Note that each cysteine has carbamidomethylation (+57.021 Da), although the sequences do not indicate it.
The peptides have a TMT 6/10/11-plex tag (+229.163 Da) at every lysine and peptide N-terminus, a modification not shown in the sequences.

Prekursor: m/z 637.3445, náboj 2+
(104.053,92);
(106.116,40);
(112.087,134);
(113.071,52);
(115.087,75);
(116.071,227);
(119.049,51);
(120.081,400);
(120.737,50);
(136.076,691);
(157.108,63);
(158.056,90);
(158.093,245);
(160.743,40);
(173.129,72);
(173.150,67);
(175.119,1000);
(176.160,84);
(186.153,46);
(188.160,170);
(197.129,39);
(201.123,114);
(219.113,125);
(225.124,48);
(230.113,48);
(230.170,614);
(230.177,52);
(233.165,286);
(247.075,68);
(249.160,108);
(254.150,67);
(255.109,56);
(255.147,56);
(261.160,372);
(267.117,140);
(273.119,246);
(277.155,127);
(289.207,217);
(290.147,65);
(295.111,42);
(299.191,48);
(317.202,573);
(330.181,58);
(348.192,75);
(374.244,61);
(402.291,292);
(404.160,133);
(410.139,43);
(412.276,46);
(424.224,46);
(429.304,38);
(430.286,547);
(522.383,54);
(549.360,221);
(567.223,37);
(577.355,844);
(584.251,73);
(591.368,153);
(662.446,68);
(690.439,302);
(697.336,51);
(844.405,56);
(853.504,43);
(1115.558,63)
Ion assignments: 175.119 is y1 +R; 290.147 is y2 +D; 584.251 is y4 +YM; 697.336 is y5 +L; 844.405 is y6 +F; 317.202 is b1 +S; 430.286 is b2 +I; 577.355 is b3 +F; 690.439 is b4 +L; 853.504 is b5 +Y; 157.108 is y1-H2O; 158.093 is y1-NH3; 273.119 is y2-NH3; 404.160 is y3-NH3; 567.223 is y4-NH3; 412.276 is b2-H2O; 289.207 is a1; 402.291 is a2; 549.360 is a3; 662.446 is a4; 233.165 is internal IF-CO; 247.075 is internal MD; 249.160 is internal LY-CO; 261.160 is internal IF; 267.117 is internal YM-CO; 277.155 is internal LY; 295.111 is internal YM; 374.244 is internal IFL; 410.139 is internal YMD; 424.224 is internal FLY; 104.053 is immonium M; 112.087 is immonium R-NH3; 120.081 is immonium F; 136.076 is immonium Y; 230.170 is intact tag
Shortlist:
1. SIFLYMDR (confidence 99%)
Formula: C56[13C]4H93N12[15N]O15S
Bonds covered: 7 of 7
From protein: Cullin-4A (Cul4, Q5BI50)
Protein's organism: Drosophila melanogaster
Stretches of unproven order: none

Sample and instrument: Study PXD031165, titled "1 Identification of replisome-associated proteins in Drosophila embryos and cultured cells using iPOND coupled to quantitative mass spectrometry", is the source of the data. The origin of the sample is Drosophila melanogaster. The sample: material: whole embryos; time: 3-5 h after egg laying (post-MZT); extract: iPOND streptavidin pull-down of EdU-labelled nascent chromatin; multiplexed conditions: EdU pulse and thymidine chase replicates. enzyme=trypsin. How were the ions fragmented? By HCD.